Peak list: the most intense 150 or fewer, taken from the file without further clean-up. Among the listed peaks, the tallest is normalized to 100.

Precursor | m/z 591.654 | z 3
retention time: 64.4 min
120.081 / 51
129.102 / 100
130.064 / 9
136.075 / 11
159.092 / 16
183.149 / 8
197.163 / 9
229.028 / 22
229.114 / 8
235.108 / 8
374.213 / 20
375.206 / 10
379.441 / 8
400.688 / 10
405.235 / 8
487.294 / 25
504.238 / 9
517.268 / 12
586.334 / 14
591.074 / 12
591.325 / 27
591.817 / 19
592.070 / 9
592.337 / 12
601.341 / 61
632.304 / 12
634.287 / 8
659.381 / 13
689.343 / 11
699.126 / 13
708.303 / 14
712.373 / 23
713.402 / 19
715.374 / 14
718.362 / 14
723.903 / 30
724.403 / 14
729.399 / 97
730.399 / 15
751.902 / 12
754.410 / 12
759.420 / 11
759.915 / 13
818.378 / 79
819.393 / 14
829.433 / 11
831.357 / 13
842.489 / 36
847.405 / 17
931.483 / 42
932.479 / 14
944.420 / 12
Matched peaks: 374.213 -> y3+ | 400.688 -> b8-H2O++ | 487.294 -> y4+ | 517.268 -> b5+ | 601.341 -> y5+ | 689.343 -> b7+ | 712.373 -> y6-NH3+ | 729.399 -> y6+ | 730.399 -> y6+ 13C | 818.378 -> b8+ | 842.489 -> y7+ | 931.483 -> b9+ | 932.479 -> b9+ 13C
Suggested sequence: KASTEATELLQNIRQA (near certain)
Chemical formula: C74H129N23O27
Theoretical neutral mass: 1771.9428 Da
Intensity explained: 41%
Bond coverage: 8 of 15
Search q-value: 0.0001
Observed mass: 1771.940 Da
Residues the ladder does not order: K1-E5, A6-T7, R14-A16

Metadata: The sample analysed here came from Homo sapiens. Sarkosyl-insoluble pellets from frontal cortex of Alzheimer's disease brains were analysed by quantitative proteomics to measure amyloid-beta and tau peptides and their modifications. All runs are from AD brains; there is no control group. Experimental condition: material: frontal cortex; clinical group: Alzheimer's disease. The protease here was Lys-N. The instrument was Orbitrap Eclipse, and the fragmentation method was HCD.